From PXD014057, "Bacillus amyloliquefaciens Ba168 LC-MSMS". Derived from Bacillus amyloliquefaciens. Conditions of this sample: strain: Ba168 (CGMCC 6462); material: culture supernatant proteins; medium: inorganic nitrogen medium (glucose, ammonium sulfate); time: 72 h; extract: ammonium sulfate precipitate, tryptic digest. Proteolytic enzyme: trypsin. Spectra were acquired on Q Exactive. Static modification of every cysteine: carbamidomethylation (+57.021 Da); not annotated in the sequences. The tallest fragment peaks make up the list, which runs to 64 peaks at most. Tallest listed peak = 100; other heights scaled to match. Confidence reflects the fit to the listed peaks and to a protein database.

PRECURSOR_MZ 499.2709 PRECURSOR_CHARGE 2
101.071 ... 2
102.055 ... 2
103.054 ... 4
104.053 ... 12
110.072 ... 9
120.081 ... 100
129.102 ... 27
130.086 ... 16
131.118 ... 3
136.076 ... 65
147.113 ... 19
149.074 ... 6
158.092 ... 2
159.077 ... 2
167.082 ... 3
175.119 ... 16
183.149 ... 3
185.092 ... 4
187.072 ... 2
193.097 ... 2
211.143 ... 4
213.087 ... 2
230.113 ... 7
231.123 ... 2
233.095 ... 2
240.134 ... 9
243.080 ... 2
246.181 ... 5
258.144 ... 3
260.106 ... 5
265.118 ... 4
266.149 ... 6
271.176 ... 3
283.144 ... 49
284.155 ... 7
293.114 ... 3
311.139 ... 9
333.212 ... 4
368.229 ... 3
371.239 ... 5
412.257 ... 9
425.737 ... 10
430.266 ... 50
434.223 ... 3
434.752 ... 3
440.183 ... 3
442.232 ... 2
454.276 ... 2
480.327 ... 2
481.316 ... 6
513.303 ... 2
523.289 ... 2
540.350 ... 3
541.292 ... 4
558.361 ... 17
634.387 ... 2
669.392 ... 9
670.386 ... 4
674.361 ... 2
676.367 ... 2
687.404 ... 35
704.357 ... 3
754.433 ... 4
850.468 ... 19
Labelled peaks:
mz,ion
102.055,immonium E
120.081,immonium F
129.102,y1-18
130.086,y1-17
136.076,immonium Y
147.113,y1
167.082,int. PS-18
185.092,int. PS
240.134,int. EK-18
246.181,y2
258.144,int. EK
265.118,int. YE-28
283.144,a2
293.114,int. YE
311.139,b2
333.212,y3
412.257,y4-18
425.737,y7^2
430.266,y4
440.183,b3
442.232,int. EKPS
540.350,y5-18
558.361,y5
669.392,y6-18
687.404,y6
850.468,y7
Suggested sequence: FYEKPSVK, high, 99%
Mods: none; Elemental formula: C48H72N10O13; Precursor error: -0.8 ppm; Matched intensity: 76%; Protein match: Small ribosomal subunit protein bS21 (rpsU, A0A9Q5P3S5); Species: Bacillus amyloliquefaciens; Neutral mass: 996.527 Da